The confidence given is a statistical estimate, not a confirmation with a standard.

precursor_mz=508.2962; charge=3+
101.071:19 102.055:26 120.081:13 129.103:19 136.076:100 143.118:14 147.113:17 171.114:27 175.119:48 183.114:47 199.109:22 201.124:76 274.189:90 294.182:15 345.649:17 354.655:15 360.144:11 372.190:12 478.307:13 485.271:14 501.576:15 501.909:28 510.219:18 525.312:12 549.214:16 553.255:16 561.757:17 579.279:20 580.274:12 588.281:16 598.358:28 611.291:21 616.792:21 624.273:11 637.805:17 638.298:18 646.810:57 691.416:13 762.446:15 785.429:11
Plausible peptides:
- KQLDIYANVALFK, probability 99%
Chemical formula: C72H115N17O19
Calculated monoisotopic mass: 1521.8555 Da
Error: +7.4 ppm
Intensity explained: 27%
Bonds covered: 7 of 12
Order not shown by the fragments: K1-D4, N8-V9, A10-L11
Assignments: 101.071: imm. Q; 120.081: imm. F; 129.103: y1-18; 136.076: imm. Y; 147.113: y1; 294.182: y2; 478.307: y4; 485.271: b4; 598.358: b5; 691.416: y6; 762.446: y7

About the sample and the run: Sample origin: Saccharomyces cerevisiae. Experimental condition: material: mitochondria; genotype: fmp40 deletion; method: Orbitrap Exploris 480, DDA positive mode. The digesting enzyme was trypsin. Method used for fragmentation: HCD.